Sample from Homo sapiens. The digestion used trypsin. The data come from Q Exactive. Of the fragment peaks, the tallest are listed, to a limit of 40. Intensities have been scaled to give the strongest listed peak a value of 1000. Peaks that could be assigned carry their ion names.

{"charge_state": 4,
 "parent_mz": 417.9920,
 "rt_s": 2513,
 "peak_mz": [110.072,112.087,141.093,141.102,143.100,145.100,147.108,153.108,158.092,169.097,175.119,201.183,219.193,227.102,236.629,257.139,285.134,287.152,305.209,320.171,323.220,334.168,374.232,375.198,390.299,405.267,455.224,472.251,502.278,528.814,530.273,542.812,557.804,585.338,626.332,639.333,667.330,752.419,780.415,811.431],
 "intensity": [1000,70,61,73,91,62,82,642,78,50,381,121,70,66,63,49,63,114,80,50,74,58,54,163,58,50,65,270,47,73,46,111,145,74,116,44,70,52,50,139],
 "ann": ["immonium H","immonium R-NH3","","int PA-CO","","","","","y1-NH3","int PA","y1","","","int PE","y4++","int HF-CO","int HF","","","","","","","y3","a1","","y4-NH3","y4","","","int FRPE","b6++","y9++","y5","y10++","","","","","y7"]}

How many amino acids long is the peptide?
11 residues.

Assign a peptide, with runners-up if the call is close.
{"[iTRAQ8plex]-IHFRPELPAER": 0.99}

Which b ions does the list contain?
b6.

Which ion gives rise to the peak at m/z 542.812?
The ion b6++ gives the peak at m/z 542.812; it corresponds to the first 6 residues (IHFRPE), charge 2+.

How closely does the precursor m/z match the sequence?
Since the calculated m/z is 417.9926, the error works out to -1.5 ppm.